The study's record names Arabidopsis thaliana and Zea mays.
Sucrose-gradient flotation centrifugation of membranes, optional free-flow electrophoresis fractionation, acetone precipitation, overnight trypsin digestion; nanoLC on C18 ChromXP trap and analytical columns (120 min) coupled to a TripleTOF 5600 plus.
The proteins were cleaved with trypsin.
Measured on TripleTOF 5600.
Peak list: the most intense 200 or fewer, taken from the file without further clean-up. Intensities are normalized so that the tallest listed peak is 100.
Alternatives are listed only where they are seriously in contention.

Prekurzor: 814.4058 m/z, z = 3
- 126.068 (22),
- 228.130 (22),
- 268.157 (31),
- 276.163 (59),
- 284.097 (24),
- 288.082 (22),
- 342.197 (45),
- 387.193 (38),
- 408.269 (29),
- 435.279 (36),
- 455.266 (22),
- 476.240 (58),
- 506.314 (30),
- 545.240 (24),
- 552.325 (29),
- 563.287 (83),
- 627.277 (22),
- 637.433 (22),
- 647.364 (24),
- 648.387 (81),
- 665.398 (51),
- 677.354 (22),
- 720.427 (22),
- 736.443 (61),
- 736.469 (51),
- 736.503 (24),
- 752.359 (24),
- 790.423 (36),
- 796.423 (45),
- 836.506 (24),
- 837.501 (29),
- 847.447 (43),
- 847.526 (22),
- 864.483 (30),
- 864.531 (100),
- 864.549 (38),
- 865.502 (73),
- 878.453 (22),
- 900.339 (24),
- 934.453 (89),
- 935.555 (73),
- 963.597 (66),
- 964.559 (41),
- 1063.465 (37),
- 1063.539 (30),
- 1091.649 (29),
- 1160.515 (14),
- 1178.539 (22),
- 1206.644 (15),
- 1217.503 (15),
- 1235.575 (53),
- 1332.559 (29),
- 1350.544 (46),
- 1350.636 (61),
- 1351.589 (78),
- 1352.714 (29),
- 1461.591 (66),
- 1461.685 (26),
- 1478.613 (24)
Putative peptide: QGRLPLAQVQDGDEGSNLSAEEK [secure]
Molecular formula: C100H165N31O40
Error: +5.1 ppm
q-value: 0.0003
Annotated peaks:
268.16 → b5-NH3^2+
276.16 → y2
288.08 → int. DGD
342.20 → b3
387.19 → y3-H2O
455.27 → b4
476.24 → y4
545.24 → y5-H2O
552.33 → b5
563.29 → y5
648.39 → b6-NH3
665.40 → b6
736.44 → b7
790.42 → y7
836.51 → a8
847.45 → b8-NH3
864.48 → b8
934.45 → y9
963.60 → b9
1063.47 → y10
1091.65 → b10
1160.52 → y11-H2O
1178.54 → y11
1206.64 → b11
1217.50 → y12-H2O
1235.58 → y12
1332.56 → y13-H2O
1350.54 → y13
1461.59 → y14-NH3
1478.61 → y14